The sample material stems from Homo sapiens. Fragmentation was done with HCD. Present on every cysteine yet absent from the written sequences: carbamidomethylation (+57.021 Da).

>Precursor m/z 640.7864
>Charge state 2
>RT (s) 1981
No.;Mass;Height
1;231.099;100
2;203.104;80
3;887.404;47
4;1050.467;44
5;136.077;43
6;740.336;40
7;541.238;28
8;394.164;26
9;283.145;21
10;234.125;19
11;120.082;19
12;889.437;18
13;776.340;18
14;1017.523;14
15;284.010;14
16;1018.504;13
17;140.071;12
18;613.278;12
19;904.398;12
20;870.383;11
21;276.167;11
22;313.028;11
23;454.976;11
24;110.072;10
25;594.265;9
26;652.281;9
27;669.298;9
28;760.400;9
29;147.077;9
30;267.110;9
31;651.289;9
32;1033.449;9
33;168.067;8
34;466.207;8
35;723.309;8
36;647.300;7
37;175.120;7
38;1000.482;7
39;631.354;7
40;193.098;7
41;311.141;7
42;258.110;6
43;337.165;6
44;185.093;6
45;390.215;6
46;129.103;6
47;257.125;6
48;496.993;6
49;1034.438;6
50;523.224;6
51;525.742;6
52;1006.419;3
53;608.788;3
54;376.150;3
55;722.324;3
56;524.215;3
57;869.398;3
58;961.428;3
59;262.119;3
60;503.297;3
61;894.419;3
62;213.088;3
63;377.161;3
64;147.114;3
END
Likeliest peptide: TEYFAQHEQGA
Certainty: high
Modified residues: none; Monoisotopic mass: 1279.5469 Da; Mass error: +8.8 ppm; Protein match: HAUS augmin-like complex subunit 7 (HAUS7, Q99871); Protein positions: 234-244; Organism: Homo sapiens; Precursor neutral mass: 1279.558 Da
Fragment annotation:
ion	m/z
y2	147.077
y6	669.298
y8	887.404
y9	1050.467
y9²⁺	525.742
b2	231.099
b3	394.164
b4	541.238
b6	740.336
b8	1006.419
y3-H2O	257.125
y3-NH3	258.110
y5-NH3	524.215
y5-H2O²⁺	262.119
y6-H2O	651.289
y6-NH3	652.281
y8-H2O	869.398
y8-NH3	870.383
y9-NH3	1033.449
b2-H2O	213.088
b3-H2O	376.150
b4-H2O	523.224
b5-H2O	594.265
b6-H2O	722.324
b6-NH3	723.309
a2	203.104
internal-HE	267.110
internal-YF-CO	283.145
internal-YF	311.141
internal-AQH	337.165
internal-AQHE	466.207
Imm-H	110.072
Imm-F	120.082
Imm-Y	136.077